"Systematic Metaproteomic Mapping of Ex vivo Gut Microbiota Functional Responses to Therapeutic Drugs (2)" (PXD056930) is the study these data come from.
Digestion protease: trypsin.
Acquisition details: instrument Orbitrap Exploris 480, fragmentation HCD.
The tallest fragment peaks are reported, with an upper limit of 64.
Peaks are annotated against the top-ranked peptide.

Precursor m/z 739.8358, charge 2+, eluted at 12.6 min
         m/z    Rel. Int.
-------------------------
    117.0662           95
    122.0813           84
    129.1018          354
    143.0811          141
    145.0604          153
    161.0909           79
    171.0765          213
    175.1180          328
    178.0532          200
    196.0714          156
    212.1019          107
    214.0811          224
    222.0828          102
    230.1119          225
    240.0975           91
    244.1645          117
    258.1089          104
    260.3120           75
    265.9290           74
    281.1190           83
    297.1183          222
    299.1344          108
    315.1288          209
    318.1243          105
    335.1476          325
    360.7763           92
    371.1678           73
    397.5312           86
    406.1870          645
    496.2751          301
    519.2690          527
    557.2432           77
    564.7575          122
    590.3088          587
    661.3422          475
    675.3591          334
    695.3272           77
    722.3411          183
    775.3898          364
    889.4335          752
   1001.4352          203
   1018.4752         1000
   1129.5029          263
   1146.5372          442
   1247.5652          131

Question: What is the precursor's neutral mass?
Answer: That works out to 1477.657 Da: (m/z − 1.00728) × 2.

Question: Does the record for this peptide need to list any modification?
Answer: Yep: carbamidomethylation on C13.

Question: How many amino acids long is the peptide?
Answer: 14 amino acid residues.

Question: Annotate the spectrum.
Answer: {"y1": 175.1180, "y2": 335.1476, "y3": 406.1870, "y4": 519.2690, "y5": 590.3088, "y6": 661.3422, "y7": 775.3898, "y8": 889.4335, "y9": 1018.4752, "y10": 1146.5372, "y11": 1247.5652, "b2": 145.0604, "y2-NH3": 318.1243, "y9-NH3": 1001.4352, "y10-NH3": 1129.5029, "y10-H2O++": 564.7575, "b3-H2O": 214.0811, "b4-H2O": 315.1288, "a2": 117.0662, "int AA": 143.0811, "int TQ-H2O": 212.1019, "int TQ": 230.1119, "int QE-H2O": 240.0975, "int QE": 258.1089, "int NNAA": 371.1678}

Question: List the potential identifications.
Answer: GSSTQENNAALAC[Carbamidomethyl]R
Match confidence: confident

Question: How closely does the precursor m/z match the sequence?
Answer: The computed m/z is 739.8363; the error is therefore -0.6 ppm.

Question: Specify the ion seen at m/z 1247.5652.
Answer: Peak m/z 1247.5652 -> y11: the last 11 residues (TQENNAALACR), charge 1+.

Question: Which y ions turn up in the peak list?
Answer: y1, y2, y3, y4, y5, y6, y7, y8, y9, y10 and y11.